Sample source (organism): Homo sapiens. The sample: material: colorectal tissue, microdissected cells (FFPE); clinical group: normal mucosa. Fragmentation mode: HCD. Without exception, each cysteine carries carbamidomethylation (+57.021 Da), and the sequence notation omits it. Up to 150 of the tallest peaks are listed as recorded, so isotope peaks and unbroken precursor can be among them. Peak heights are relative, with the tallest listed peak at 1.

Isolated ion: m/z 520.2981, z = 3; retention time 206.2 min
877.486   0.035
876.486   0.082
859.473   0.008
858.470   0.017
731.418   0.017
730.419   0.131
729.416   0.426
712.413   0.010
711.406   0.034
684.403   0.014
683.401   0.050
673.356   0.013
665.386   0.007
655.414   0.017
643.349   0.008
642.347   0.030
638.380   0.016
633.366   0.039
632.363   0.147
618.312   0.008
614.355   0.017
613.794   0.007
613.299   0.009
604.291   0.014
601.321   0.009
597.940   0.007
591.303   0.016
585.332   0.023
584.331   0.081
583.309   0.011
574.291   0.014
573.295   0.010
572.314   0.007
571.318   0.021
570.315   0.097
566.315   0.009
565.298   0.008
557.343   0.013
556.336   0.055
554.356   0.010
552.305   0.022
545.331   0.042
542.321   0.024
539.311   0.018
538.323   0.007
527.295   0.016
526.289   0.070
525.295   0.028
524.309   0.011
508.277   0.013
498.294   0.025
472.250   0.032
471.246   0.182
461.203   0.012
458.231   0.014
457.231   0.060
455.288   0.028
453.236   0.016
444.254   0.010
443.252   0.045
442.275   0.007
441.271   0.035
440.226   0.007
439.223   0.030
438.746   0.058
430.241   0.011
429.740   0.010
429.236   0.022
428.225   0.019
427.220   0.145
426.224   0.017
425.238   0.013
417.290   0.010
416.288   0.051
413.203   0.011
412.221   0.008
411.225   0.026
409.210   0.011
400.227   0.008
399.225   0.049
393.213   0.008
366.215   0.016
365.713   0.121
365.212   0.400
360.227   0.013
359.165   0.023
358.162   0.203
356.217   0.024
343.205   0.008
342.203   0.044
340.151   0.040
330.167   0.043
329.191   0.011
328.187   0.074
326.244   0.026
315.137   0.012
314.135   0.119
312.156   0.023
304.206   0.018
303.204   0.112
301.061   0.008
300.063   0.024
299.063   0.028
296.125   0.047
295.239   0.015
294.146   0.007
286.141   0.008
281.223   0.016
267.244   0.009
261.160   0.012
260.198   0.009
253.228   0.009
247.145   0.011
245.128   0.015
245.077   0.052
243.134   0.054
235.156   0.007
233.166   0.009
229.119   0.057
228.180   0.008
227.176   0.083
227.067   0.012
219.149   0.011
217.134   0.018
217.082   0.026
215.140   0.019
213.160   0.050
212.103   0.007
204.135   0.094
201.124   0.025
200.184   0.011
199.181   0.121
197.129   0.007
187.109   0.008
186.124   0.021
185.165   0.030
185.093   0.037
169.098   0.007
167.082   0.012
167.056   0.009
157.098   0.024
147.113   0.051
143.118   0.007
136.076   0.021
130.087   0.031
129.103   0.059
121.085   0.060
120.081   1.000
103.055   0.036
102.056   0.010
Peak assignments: E immonium = 102.056, F immonium = 120.081, F immonium 13C = 121.085, y1-H2O+ = 129.103, y1-NH3+ = 130.087, y1+ = 147.113, internal VG = 157.098, internal PS-H2O = 167.082, internal PS = 185.093, internal LV-CO = 185.165, y2-H2O+ = 186.124, y2-NH3+ = 187.109, a2+ = 199.181, a2+ 13C = 200.184, internal DL-CO = 201.124, y2+ = 204.135, internal LV = 213.160, internal LE-CO = 215.140, internal SE = 217.082, internal FP-CO = 217.134, internal VF-CO = 219.149, internal ED-H2O = 227.067, b2+ = 227.176, b2+ 13C = 228.180, internal DL = 229.119, internal LE = 243.134, internal ED = 245.077, internal FP = 245.128, internal VF = 247.145, internal PSE-H2O = 296.125, y3+ = 303.204, y3+ 13C = 304.206, internal SEI-H2O = 312.156, internal PSE = 314.135, internal PSE 13C = 315.137, internal DLV = 328.187, internal DLV 13C = 329.191, internal SEI = 330.167, internal LED-H2O = 340.151, internal EIV = 342.203, internal EIV 13C = 343.205, b3+ = 356.217, internal LED = 358.162, internal LED 13C = 359.165, internal LVF = 360.227, y7++ = 365.212, y7++ 13C = 365.713, y7++ 13C2 = 366.215, internal EIVG = 399.225, internal EIVG 13C = 400.227, y4+ = 416.288, y4+ 13C = 417.290, internal PSEI = 427.220, internal PSEI 13C = 428.225, internal SEIV = 429.236, internal SEIV 13C = 430.241, y8++ = 438.746, a4+ = 443.252, a4+ 13C = 444.254, b4-H2O+ = 453.236, internal EDLV = 457.231, internal EDLV 13C = 458.231, internal FPSE = 461.203, b4+ = 471.246, b4+ 13C = 472.250, internal PSEIV = 526.289, internal PSEIV 13C = 527.295, y5+ = 545.331, a5+ = 556.336, a5+ 13C = 557.343, b5-H2O+ = 566.315, internal PSEIVG = 583.309, b5+ = 584.331, b5+ 13C = 585.332, y6-H2O+ = 614.355, y6+ = 632.363, y6+ 13C = 633.366, b6-H2O+ = 665.386, b6+ = 683.401, b6+ 13C = 684.403, y7-H2O+ = 711.406, y7-H2O+ 13C = 712.413, y7+ = 729.416, y7+ 13C = 730.419, y7+ 13C2 = 731.418, y8-H2O+ = 858.470, y8-H2O+ 13C = 859.473, y8+ = 876.486, y8+ 13C = 877.486
Proposed sequence: ILEDLVFPSEIVGK, 0.99
Elemental formula: C73H119N15O22
Calculated monoisotopic mass: 1557.8654 Da
Backbone bonds with an ion: 12 of 13
From protein: Small ribosomal subunit protein eS7 (RPS7, P62081)
Residues: 129-142
Protein's organism: Homo sapiens
Measured neutral mass: 1557.872 Da